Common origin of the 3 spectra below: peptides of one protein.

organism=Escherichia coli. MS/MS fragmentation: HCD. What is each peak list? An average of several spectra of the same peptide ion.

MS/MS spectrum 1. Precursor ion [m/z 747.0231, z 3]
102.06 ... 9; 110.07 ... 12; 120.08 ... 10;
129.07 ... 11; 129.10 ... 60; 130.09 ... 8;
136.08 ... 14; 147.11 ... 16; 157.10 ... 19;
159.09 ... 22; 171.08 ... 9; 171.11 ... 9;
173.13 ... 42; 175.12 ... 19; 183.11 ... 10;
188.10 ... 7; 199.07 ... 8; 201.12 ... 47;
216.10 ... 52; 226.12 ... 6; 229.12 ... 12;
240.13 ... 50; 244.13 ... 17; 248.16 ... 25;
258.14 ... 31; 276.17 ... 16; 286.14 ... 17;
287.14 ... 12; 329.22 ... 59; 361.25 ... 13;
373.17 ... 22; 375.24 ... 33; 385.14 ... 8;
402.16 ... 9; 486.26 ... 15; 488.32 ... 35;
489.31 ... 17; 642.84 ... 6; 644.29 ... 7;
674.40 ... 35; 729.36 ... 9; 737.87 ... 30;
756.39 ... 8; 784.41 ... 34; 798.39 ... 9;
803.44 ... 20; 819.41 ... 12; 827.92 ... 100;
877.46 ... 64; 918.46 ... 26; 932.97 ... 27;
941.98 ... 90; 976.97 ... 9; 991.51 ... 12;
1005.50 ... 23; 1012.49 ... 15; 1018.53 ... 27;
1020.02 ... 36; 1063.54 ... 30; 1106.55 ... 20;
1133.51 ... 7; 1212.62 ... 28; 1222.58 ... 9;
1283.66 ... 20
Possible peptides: {"TNADLEKM[Oxidation]VDTSDEWIVTR": "99%"}
Assignments: E immonium (102.06), W immonium (159.09), y(1) (175.12), a(2) (188.10), b(2)-NH3 (199.07), b(2) (216.10), y(2) (276.17), b(3) (287.14), y(3) (375.24), b(4)-NH3 (385.14), b(4) (402.16), internal DLEK (486.26), y(4) (488.32), b(6) (644.29), y(5) (674.40), y(13)^2+ (798.39), y(6) (803.44), y(7) (918.46), y(16)^2+ (976.97), y(8) (1005.50), y(17)^2+ (1012.49), y(9) (1106.55), b(10) (1133.51)

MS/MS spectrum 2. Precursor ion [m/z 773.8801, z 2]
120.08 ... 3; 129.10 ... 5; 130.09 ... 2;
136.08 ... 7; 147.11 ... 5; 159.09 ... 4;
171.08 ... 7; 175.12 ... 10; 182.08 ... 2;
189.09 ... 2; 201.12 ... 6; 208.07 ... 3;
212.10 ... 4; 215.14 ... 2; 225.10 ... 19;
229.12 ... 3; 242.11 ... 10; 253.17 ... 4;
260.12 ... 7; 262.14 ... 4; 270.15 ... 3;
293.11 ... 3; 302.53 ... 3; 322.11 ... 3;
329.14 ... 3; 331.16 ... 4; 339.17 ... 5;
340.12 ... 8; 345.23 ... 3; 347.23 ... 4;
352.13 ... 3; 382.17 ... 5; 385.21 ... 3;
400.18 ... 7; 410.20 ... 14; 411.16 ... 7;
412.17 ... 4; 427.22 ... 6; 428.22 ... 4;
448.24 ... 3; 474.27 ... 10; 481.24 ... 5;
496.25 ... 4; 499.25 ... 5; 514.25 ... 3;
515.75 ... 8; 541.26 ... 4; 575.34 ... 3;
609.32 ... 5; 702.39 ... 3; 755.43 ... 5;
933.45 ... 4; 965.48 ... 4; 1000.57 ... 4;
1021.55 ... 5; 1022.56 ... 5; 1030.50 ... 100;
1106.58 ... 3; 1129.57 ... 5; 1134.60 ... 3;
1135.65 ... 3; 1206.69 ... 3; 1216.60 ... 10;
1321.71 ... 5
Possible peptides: {"TSAASVPC[Carbamidomethyl]ALDEAVR": "99%"}
Assignments: b(2)-H2O (171.08), y(1) (175.12), b(2) (189.09), internal LD-CO (201.12), internal LD (229.12), b(3)-H2O (242.11), b(3) (260.12), b(4) (331.16), y(3) (345.23), b(5)-H2O (400.18), y(4) (474.27), b(6)-H2O (499.25), y(9)^2+ (515.75), y(6) (702.39), y(8) (933.45), y(9) (1030.50), y(10) (1129.57), y(11) (1216.60)

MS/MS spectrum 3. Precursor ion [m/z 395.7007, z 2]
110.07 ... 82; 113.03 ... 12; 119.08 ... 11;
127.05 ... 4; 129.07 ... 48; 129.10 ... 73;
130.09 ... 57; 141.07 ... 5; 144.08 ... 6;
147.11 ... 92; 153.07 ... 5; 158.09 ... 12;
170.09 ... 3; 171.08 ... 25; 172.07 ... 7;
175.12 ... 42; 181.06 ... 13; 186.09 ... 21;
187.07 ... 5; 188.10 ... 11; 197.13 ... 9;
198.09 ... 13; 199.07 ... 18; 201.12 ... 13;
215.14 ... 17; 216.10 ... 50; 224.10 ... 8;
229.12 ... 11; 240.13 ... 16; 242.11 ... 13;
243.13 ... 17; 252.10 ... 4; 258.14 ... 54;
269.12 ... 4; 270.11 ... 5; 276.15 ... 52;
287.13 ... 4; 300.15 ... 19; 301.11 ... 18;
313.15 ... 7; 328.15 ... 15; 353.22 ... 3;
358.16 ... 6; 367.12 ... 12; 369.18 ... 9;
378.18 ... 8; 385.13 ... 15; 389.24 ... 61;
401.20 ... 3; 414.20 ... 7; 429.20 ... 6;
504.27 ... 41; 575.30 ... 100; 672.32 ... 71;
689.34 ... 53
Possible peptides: {"TNADLEK": "99%"}
Assignments: y(1)-H2O (129.10), y(1)-NH3 (130.09), y(1) (147.11), internal NA-CO (158.09), internal NA (186.09), internal AD (187.07), a(2) (188.10), b(2)-H2O (198.09), b(2)-NH3 (199.07), internal DL-CO (201.12), internal LE-CO (215.14), b(2) (216.10), internal DL (229.12), internal LE (243.13), y(2)-H2O (258.14), b(3)-H2O (269.12), b(3)-NH3 (270.11), y(2) (276.15), b(3) (287.13), internal ADL (300.15), internal NAD (301.11), internal DLE (358.16), b(4)-NH3 (385.13), y(3) (389.24), internal NADL (414.20), internal ADLE (429.20), y(4) (504.27), y(5) (575.30), y(6)-NH3 (672.32), y(6) (689.34)

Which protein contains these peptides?
Beta-ketoacyl-[acyl-carrier-protein] synthase III (fabH, P0A6R0).

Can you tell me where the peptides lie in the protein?
TNADLEK (18-24), TNADLEKMVDTSDEWIVTR (18-36), TSAASVPCALDEAVR (275-289).

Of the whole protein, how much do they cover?
Covered: 34 of 317 residues = 11%.